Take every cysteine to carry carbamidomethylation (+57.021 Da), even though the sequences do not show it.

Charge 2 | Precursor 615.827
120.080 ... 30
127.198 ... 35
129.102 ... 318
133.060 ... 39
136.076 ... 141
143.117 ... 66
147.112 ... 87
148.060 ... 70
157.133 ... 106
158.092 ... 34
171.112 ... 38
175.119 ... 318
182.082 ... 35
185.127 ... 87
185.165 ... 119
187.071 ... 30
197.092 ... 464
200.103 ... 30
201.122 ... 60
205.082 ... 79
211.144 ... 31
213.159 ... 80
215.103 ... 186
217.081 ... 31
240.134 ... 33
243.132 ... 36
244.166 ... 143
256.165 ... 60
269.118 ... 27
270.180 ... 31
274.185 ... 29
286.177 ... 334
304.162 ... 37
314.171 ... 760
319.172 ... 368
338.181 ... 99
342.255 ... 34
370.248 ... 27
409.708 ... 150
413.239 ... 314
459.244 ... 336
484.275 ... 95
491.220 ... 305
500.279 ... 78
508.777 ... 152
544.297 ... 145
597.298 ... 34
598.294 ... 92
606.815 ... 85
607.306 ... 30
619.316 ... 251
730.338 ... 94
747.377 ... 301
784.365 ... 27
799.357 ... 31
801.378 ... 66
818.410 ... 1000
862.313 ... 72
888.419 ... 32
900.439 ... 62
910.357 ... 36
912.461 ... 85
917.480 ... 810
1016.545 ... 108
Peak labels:
ion	m/z
y(8)	818.410
y(9)	917.480
b(3)	314.171
b(2)-H2O	197.092
y(3)	319.172
y(9)^2	459.244
a(3)	286.177
y(1)	175.119
b(4)	413.239
y(5)	491.220
y(7)	747.377
y(6)	619.316
b(2)	215.103
y(10)^2	508.777
y(8)^2	409.708
y(11)^2	544.297
y(10)	1016.545
b(5)	484.275
p-H2O^2	606.815
AV-CO internal	143.117
y(8)-NH3	801.378
AV internal	171.112
y(1)-NH3	158.092
AVV internal	270.180
AQ internal	200.103
p-NH3^2	607.306
Peptide call: (ac)-TAVVAQKGDGSR, 99%
Modifications: acetylation on the N-terminus | Elemental formula: C50H87N17O19 | Theoretical neutral mass: 1229.6364 Da | Share of listed intensity explained: 73% | From protein: Radial spoke head protein 3-like B (Rsph3b, A0A2B4T1N2) | Measured neutral mass: 1229.639 Da | Order taken from the database: G8-D9, G10-S11

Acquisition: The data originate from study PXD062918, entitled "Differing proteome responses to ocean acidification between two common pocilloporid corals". The biological material was derived from Stylophora pistillata. Sample details: material: whole body tissue; treatment: seawater pCO2 ~480 ppm (control); time: 62 days; medium: seawater at 28 C; method: Q Exactive HF, label-free. The peptides come from proteins digested with trypsin. The spectra were recorded with HCD fragmentation.